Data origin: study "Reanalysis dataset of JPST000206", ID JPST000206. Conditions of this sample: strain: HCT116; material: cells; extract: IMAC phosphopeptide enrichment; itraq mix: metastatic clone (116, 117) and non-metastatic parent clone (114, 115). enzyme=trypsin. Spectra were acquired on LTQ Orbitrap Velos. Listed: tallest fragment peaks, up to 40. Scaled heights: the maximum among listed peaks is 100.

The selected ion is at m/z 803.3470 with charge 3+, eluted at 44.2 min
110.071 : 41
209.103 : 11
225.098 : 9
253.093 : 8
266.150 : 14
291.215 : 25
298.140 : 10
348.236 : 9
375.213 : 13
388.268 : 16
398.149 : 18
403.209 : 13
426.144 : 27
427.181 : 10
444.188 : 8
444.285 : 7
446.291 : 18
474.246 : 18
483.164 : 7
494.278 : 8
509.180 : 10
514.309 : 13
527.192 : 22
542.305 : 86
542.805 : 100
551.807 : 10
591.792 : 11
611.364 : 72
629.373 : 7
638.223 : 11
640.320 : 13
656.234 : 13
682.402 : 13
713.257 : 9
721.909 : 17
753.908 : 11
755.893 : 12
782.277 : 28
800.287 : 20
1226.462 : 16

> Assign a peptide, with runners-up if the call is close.
1) [+42.0106]-MDHTEGSPAEEPPAHAPS[+79.9663]PGK[+144.1021]: secure

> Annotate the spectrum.
y_10-H3PO4 2+: 542.805
y_5-H3PO4: 611.364
immonium H: 110.071
b_7-H2O: 782.277
b_3: 426.144
y_1: 291.215
b_4: 527.192
b_7: 800.287
PPAHA internal: 474.246
a_3: 398.149
b_11: 1226.462
PPA internal: 266.150
y_6-H3PO4: 682.402
PPAH internal: 403.209
y_4-H3PO4: 514.309
b_5: 656.234
y_14-H3PO4 2+: 755.893
y_10 2+: 591.792
b_5-H2O: 638.223
AH internal: 209.103
b_4-H2O: 509.180
PAE internal: 298.140
PAEE internal: 427.181
DH-CO internal: 225.098
y_2: 348.236
b_6: 713.257
DH internal: 253.093
y_9-H3PO4 2+: 494.278

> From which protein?
Recombining binding protein suppressor of hairless (RBPJ, Q06330), residues 1 to 21.

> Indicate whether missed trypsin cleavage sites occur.
No site was missed.

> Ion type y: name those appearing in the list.
y1, y2 and y10.

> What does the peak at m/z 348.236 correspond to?
m/z 348.236 is labelled y_2, which refers to the last 2 residues (GK), charge 1+.